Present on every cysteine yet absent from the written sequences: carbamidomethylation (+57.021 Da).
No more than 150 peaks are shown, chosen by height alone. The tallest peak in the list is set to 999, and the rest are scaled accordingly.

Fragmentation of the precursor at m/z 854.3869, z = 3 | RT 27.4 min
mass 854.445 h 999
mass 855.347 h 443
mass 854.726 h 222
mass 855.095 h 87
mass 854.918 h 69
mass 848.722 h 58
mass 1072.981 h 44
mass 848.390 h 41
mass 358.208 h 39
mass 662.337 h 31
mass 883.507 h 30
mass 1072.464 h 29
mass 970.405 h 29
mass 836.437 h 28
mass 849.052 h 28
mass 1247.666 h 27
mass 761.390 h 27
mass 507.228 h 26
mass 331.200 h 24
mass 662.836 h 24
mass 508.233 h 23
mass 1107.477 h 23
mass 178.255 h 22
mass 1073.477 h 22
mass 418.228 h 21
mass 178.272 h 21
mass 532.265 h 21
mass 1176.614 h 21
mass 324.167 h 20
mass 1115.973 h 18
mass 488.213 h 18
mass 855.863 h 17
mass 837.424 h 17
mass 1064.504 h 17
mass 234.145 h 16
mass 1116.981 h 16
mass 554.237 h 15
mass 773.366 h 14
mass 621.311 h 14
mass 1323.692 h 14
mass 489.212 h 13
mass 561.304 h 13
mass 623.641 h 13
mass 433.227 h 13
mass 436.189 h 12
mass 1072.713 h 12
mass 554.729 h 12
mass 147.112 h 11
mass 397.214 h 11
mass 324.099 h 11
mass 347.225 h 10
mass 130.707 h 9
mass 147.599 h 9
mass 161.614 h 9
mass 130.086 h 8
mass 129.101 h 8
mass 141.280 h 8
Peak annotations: y(1) +K 147.112 | y(2) +S 234.145 | y(3) +P 331.200 | y(4) +S 418.228 | y(9) 970.405 | y(10)²⁺ +H 554.237 | b(9) 883.507 | b(11)²⁺ +HT 561.304 | b(13) +SD 1323.692 | b(13)²⁺ 662.337 | b(20)²⁺ 1072.464 | b(21)²⁺ +S 1115.973 | y(1)-H2O 129.101 | y(1)-NH3 130.086 | b(21)-NH3²⁺ 1107.477 | prec-H2O³⁺ 848.390 | int(VSH) 324.167 | b(13)²⁺ M+1 662.836 | prec-H2O³⁺ M+1 848.722 | prec-H2O³⁺ M+2 849.052
Proposed peptides:
- AVGRLEAVSHTSDMHCGYGDSPSK - highly likely
Mods: only the fixed ones | Explained intensity: 16% | Backbone bonds with an ion: 9 of 23 | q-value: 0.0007 | From protein: Adenylyl cyclase-associated protein 1 (Cap1, P40124) | Residues: 14-37 | Organism: Mus musculus

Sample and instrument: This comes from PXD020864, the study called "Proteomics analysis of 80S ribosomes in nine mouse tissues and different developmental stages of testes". The sample originates from Mus musculus. Experimental condition: material: kidney; time: adult; extract: 80S ribosome (monosome) proteins. The peptides result from digestion with trypsin. Run on Orbitrap Fusion Lumos, fragmented with HCD.